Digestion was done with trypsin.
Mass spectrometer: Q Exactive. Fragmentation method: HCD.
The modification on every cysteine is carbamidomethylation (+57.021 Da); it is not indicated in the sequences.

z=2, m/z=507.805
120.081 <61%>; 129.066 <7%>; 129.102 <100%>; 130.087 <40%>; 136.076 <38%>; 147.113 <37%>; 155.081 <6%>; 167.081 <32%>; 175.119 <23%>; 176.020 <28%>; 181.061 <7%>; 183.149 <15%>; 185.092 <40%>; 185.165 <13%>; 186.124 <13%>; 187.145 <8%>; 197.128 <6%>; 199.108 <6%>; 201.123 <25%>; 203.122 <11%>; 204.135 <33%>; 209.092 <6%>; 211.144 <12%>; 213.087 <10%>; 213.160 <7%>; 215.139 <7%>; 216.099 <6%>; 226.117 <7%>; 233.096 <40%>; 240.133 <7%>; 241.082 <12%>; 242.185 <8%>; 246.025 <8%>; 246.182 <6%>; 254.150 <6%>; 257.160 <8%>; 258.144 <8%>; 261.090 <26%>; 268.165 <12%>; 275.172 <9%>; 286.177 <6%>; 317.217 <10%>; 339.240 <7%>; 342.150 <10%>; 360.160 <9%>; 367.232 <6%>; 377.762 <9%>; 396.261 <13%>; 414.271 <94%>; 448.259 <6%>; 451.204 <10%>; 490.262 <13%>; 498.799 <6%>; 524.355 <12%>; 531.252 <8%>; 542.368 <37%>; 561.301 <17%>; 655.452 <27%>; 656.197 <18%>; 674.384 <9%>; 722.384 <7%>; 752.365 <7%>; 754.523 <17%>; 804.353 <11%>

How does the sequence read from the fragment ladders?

Precursor neutral mass is 1013.595 Da (m/z 507.805, charge state 2+).

y ions: C-terminus first, starting mass water plus a proton (19.018):
y1 147.113: +128.095 = K
y2 204.135: +57.022 = G
y3 317.217: +113.082 = L/I
y4 414.271: +97.054 = P
y5 542.368: +128.097 = K
y6 655.452: +113.084 = L/I
y7 754.523: +99.071 = V
Between the last y ion and the whole peptide (MH+): 260.08 = a gap that fits E + M (order open)

b series read N-terminus first; origin at a proton (1.007):
b2 261.090: +260.083 = a gap that fits E + M (order open)
b3 360.160: +99.070 = V

Combined: [260.083 Da]VLKPLGK. These steps give only the mass of each gap. Read L as L or I.

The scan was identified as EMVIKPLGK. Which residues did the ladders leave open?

260.083 = EM (calculated 260.083)
Total: 1013.594 Da calculated, 1013.595 Da from the precursor.

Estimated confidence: 0.99
Assignments: 129.10 [y1-H2O], 130.09 [y1-NH3], 147.11 [y1], 186.12 [y2-H2O], 204.14 [y2], 233.10 [a2], 261.09 [b2], 268.17 [int PLG], 317.22 [y3], 339.24 [int IKP], 342.15 [b3-H2O], 360.16 [b3], 377.76 [y7^2+], 396.26 [y4-H2O], 414.27 [y4], 498.80 [precursor-H2O^2+], 542.37 [y5], 655.45 [y6], 754.52 [y7]